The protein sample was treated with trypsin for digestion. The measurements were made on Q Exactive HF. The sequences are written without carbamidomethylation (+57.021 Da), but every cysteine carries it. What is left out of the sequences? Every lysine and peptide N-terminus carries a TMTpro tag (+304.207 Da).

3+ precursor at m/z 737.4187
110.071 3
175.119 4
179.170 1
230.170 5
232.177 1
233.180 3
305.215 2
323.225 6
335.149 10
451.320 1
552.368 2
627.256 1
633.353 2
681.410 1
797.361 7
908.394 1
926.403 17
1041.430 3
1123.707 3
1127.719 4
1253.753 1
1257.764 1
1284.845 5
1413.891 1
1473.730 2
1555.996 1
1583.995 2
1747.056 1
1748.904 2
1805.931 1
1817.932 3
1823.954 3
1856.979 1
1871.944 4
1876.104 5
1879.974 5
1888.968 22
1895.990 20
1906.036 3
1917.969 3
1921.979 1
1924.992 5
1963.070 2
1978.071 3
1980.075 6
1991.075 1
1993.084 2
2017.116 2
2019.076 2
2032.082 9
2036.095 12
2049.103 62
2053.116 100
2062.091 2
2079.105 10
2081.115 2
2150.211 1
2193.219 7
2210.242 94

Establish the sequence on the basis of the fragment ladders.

The 3+ precursor at m/z 737.4187 corresponds to a neutral mass of 2209.234 Da.

The y-ion series, read from the C-terminus, with a start of 19.018 (water plus a proton):
y1 175.119: +156.101 = R
y2 335.149: +160.030 = C(+57.02)
y4 627.256: +292.107 = a gap that may be E + Y (this step gives no order)
y6 797.361: +170.105 = a gap that may be A + V, or G + L/I (this step gives no order)
y7 926.403: +129.042 = E
y8 1041.430: +115.027 = D
y9 1473.730: +432.300 = K(+304.21)
From the last y ion to the intact peptide (MH+): 736.51 = K(+304.21) with the terminal +304.21

b series, read from the N-terminus, beginning at a proton (1.007):
b? 1284.845: +1283.838 = residues not identified by this step
b? 1413.891: +129.046 = E
b? 1583.995: +170.104 = a gap that may be A + V, or G + L/I (this step gives no order)
b? 1747.056: +163.061 = Y
b? 1876.104: +129.048 = E
Spacing between the final b ion and MH+ minus water: 316.13 = a gap that may be C(+57.02) + R (this step gives no order)

What the steps support is KKDE<gap 170.104>YECR; they leave the rest open.

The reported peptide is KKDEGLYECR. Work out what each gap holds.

Gap 170.104 -> GL (170.106)
Total: 2209.235 Da calculated, 2209.234 Da from the precursor.

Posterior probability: 0.99
Labelled peaks: 175.119 y1+ | 305.215 intact tag | 335.149 y2+ | 627.256 y4+ | 797.361 y6+ | 908.394 y7-H2O+ | 926.403 y7+ | 1041.430 y8+ | 1284.845 b3+ | 1413.891 b4+ | 1473.730 y9+ | 1555.996 a6+ | 1583.995 b6+ | 1747.056 b7+ | 1876.104 b8+ | 2210.242 p+